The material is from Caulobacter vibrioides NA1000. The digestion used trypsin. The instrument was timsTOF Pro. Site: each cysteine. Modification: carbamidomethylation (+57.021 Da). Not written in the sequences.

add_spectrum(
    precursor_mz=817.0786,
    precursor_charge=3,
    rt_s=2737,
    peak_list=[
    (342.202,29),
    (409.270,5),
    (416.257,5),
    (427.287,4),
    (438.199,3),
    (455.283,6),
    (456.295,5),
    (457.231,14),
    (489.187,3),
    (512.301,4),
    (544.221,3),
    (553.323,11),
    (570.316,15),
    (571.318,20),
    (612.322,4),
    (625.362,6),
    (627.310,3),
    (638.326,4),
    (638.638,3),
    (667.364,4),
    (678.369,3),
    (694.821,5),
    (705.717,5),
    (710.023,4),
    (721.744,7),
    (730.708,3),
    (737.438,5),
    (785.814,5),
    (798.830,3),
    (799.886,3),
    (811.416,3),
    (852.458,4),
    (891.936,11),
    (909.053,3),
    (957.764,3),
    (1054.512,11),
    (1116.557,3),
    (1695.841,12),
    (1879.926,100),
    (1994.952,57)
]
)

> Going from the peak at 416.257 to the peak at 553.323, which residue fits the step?
They sit 137.066 apart, and that matches histidine (H) (residue mass 137.059).

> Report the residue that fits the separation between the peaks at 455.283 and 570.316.
Gap: 115.033 | Match: aspartate (D) | Residue mass: 115.027

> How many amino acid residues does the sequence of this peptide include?
The peptide has 22 residues.

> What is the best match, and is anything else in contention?
- LDLLDPSPM[+15.9949]DIEIEDIAHGLAR, secure

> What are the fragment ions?
mz,ion
342.202,b3
416.257,y4
427.287,a4
455.283,b4
457.231,int(DLLD)
553.323,y5
570.316,b5
612.322,y11(2+)
667.364,b6
737.438,y7
799.886,y14(2+)
811.416,precursor-NH3(3+)
852.458,y8
891.936,y16(2+)
1054.512,y19(2+)
1695.841,y15
1879.926,y17
1994.952,y18

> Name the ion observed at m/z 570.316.
Identity of m/z 570.316: b5 - the first 5 residues (LDLLD), charge 1+.

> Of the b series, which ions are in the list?
b3, b4, b5 and b6.